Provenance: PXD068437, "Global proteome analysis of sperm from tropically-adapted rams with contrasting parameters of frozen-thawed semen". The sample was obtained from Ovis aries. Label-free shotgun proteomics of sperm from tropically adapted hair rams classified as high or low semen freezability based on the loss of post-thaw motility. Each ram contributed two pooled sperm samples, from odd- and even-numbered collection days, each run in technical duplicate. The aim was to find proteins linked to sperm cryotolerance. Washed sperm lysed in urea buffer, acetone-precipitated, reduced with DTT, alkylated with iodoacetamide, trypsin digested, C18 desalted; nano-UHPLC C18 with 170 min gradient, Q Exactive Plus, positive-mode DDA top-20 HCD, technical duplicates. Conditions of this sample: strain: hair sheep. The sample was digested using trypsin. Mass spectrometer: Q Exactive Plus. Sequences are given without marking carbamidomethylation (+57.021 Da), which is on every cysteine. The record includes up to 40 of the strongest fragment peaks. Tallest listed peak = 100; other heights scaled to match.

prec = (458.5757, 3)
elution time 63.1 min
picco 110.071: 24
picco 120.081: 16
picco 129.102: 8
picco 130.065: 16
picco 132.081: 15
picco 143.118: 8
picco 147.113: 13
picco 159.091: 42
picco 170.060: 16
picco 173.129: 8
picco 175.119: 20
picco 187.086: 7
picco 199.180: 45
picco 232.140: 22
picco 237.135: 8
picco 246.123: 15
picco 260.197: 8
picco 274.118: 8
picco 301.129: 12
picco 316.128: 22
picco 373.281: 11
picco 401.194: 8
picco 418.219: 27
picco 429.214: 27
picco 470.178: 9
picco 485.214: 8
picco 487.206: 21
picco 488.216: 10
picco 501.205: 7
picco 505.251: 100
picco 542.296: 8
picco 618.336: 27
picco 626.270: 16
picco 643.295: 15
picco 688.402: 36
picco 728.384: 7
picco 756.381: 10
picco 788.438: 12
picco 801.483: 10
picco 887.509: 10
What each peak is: 110.07 imm. H | 159.09 imm. W | 175.12 y1 | 232.14 y2 | 237.14 HV internal | 246.12 SW-CO internal | 274.12 SW internal | 301.13 YH internal | 401.19 y3-NH3 | 418.22 y3 | 487.21 b3 | 505.25 y4 | 618.34 y5 | 643.30 b5 | 728.38 a6 | 756.38 b6 | 788.44 y7 | 887.51 y8
Proposed sequence: WYHVGIISWGR [almost certain]
Modifications: none
Molecular formula: C67H92N18O14
Share of listed intensity explained: 54%
Backbone bonds with an ion: 8 of 10
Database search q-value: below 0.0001
Protein match: Serine protease 55 (PRSS55, A0AC11B4T2)
Observed mass: 1372.705 Da